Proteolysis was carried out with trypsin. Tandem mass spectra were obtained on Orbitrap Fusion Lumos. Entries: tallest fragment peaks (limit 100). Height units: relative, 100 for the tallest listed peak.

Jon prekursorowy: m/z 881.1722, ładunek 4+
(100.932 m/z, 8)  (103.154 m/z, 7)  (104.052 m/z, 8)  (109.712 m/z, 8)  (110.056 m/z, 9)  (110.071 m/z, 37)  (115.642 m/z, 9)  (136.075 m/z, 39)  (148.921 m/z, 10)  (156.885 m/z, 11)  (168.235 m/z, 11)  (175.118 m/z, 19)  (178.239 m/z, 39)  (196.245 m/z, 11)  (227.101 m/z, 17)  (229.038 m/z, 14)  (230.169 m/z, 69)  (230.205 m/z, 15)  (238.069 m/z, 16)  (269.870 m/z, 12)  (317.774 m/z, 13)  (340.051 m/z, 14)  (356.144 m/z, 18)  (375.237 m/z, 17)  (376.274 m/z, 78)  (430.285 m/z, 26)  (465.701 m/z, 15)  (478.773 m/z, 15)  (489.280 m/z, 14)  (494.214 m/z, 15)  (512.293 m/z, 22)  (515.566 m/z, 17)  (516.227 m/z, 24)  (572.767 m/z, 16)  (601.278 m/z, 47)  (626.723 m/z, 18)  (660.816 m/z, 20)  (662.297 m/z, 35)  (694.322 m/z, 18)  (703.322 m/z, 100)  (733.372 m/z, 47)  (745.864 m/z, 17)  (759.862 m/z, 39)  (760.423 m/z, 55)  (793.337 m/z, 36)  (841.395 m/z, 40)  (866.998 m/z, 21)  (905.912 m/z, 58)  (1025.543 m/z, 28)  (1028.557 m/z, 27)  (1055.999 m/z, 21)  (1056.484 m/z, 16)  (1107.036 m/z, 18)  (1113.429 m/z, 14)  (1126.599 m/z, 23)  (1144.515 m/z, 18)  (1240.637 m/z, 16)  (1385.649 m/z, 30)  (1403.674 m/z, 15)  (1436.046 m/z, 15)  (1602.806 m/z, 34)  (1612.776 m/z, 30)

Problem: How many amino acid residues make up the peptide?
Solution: Length: 29 residues.

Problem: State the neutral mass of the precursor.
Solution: 3520.660 Da, the result of (m/z minus 1.00728) times 4.

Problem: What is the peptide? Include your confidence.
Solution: [+229.1629]-MGEDMHTIGFGIYEVPEEMTGQTNIHLSR
How sure: almost certain

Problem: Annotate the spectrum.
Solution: 104.05 -> Imm-M; 110.07 -> Imm-H; 136.08 -> Imm-Y; 175.12 -> y1+; 227.10 -> PE internal; 230.17 -> cleaved tag; 356.14 -> PEE internal; 375.24 -> y3+; 465.70 -> b6++; 512.29 -> y4+; 516.23 -> b7++; 572.77 -> b8++; 601.28 -> b9++; 662.30 -> b4+; 694.32 -> b11-H2O++; 703.32 -> b11++; 759.86 -> b12++; 793.34 -> b5+; 841.40 -> b13++; 905.91 -> b14++; 1025.54 -> y9+; 1126.60 -> y10+; 1144.52 -> b8+; 1612.78 -> y14+

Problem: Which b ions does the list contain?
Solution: b4, b5, b6, b7, b8, b9, b11, b12, b13 and b14.

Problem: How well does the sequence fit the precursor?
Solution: Using the theoretical m/z of 881.1730, one obtains an error of -0.9 ppm.

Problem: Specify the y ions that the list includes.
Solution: y1, y3, y4, y9, y10 and y14.

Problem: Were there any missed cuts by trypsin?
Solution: The peptide contains none.